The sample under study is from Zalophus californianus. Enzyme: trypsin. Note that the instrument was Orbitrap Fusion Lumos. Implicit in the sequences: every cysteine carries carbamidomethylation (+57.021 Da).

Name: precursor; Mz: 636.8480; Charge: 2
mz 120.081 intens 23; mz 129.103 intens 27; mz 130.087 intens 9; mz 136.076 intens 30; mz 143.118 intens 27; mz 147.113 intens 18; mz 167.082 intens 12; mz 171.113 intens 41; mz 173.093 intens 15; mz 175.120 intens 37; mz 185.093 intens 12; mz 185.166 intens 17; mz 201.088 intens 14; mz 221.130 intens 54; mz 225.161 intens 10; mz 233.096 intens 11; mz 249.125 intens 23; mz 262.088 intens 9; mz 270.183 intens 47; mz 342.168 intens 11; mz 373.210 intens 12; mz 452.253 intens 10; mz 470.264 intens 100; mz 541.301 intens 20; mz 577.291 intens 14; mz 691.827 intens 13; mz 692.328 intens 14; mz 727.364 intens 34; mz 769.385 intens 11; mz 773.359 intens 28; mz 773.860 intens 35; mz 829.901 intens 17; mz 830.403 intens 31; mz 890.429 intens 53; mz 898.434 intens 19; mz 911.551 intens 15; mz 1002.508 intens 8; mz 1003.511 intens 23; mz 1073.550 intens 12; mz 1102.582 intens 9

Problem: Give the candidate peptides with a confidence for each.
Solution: AVVIYGEAPPEK
Est. probability: 0.99

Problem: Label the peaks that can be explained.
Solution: [(129.103, "y1-18"), (130.087, "y1-17"), (136.076, "immonium Y"), (143.118, "a2"), (147.113, "y1"), (171.113, "b2"), (173.093, "int(EA-28)"), (201.088, "int(EA)"), (270.183, "b3"), (373.210, "y3"), (452.253, "y4-18"), (470.264, "y4"), (541.301, "y5"), (727.364, "y7"), (890.429, "y8"), (1003.511, "y9"), (1102.582, "y10")]

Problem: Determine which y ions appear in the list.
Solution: y1, y3, y4, y5, y7, y8, y9 and y10.

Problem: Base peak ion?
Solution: Peak at m/z 470.264, assigned y4: the last 4 residues (PPEK), charge 1+.

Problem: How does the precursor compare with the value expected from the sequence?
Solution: Against the calculated m/z of 636.8454, the error is +4.2 ppm.

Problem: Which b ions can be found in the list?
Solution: b2 and b3.